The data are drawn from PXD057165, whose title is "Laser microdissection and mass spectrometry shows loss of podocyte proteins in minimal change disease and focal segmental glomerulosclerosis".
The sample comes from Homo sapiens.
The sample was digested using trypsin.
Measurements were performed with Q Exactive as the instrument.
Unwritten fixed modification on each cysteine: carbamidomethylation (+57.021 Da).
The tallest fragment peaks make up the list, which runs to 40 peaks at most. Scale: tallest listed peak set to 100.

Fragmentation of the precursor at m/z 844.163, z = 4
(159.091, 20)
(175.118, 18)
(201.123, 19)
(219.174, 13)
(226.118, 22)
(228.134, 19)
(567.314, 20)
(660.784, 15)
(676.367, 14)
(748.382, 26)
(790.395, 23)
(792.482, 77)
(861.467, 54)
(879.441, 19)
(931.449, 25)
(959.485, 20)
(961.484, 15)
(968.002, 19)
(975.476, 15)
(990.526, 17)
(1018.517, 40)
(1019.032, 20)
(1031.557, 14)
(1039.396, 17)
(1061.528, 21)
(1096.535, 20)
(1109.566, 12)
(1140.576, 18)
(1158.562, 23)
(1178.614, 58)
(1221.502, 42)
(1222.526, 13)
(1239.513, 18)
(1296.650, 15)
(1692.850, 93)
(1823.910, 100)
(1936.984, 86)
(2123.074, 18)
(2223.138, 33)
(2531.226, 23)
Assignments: 175.118 is y1 | 959.485 is y8 | 1096.535 is y9 | 1823.910 is y15 | 1936.984 is y16 | 1018.517 is y17++ | 1039.396 is b8 | 1239.513 is b10 | 1692.850 is y14-NH3 | 1221.502 is b10-H2O | 660.784 is b11-H2O++ | 201.123 is int. LS | 228.134 is int. LN
Call: RM(ox)PCAEDYLSVVLNQLCVLHEK(fo)TPVSDR
Conf.: doubtful
Close rivals: RM(ox)PCAEDYLSVVLNQLCVLHEKTPVS(fo)DR [doubtful]; RMP(ox)CAEDYLSVVLNQLCVLHEK(fo)TPVSDR [doubtful]
Positional isomers that this scan does not fully resolve.
Neutral mass: 3372.623 Da